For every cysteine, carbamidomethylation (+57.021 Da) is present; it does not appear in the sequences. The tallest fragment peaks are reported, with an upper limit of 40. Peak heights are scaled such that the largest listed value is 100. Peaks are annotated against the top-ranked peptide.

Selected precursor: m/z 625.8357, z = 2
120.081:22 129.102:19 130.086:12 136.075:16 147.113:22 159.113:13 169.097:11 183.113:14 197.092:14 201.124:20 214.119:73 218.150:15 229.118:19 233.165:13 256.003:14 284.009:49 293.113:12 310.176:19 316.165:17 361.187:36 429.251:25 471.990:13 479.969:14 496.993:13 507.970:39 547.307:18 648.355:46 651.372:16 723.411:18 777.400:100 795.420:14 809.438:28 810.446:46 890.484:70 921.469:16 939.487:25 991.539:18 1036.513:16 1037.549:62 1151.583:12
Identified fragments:
147.113 y_1
218.150 y_2
547.307 y_5
648.355 y_6
777.400 y_7
890.484 y_8
1037.549 y_9
214.119 b_2
361.187 b_3
129.102 y_1-H2O
130.086 y_1-NH3
201.124 y_2-NH3
316.165 y_6-NH3²⁺
197.092 b_2-NH3
120.081 Imm-F
Top candidate: VNFLETSLEAK, secure, 99%
Modified residues: none
Chemical formula: C56H91N13O19
Theoretical neutral mass: 1249.6554 Da
Precursor error: +1.1 ppm
Matched intensity: 52%
Backbone bonds with an ion: 7 of 10
Protein's organism: Homo sapiens
Neutral mass: 1249.657 Da

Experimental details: Sample species: Homo sapiens. Fragmented by HCD.